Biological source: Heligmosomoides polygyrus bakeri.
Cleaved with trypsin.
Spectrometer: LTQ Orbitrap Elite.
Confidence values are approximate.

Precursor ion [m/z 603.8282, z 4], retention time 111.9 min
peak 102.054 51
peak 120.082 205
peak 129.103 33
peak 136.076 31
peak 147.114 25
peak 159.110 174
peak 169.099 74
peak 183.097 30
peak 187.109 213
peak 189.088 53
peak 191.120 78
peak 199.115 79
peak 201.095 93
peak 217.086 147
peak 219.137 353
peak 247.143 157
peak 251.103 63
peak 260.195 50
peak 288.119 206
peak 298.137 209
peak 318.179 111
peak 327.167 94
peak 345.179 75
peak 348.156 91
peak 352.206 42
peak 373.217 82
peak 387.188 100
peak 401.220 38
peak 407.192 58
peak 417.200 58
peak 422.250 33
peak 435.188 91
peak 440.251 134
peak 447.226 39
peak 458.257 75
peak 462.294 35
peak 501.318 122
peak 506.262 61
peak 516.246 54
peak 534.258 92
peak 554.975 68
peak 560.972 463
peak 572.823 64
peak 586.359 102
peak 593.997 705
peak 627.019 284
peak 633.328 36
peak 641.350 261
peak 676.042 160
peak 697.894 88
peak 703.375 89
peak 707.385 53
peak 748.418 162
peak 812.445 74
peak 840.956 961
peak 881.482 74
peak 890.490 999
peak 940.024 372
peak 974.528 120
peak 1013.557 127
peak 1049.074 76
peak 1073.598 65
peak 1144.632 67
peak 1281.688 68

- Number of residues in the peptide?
  It contains 23 residues.

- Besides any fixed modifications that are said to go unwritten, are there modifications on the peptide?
  No modification to report.

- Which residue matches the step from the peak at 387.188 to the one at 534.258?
  The distance between the peaks is 147.070, which fits the residue mass of phenylalanine (F), 147.068.

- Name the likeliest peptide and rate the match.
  {"VSEAFVVGQTIHAVGTLSDKPTR": "99%"}

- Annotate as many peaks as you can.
  890.490: y17++, 840.956: y16++, 593.997: y17+++, 560.972: y16+++, 940.024: y18++, 627.019: y18+++, 641.350: y12++, 187.109: b2, 298.137: b3-H2O, 288.119: int SEA, 120.082: imm(F), 748.418: y14++, 676.042: y19+++, 247.143: int FV, 1013.557: y19++, 501.318: y4, 974.528: y9, 387.188: b4, 534.258: b5, 435.188: int SEAF, 348.156: int EAF, 703.375: y6, 697.894: y13++, 373.217: y3, 1049.074: y20++, 881.482: y17-H2O++, 812.445: y15++, 169.099: b2-H2O, 1281.688: y12, 1144.632: y11, 1073.598: y10, 572.823: y11++, 506.262: a5, 417.200: int TLSD, 516.246: b5-H2O, 102.054: imm(E), 447.226: int EAFV, 633.328: b6

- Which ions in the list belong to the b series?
  b2, b4, b5 and b6.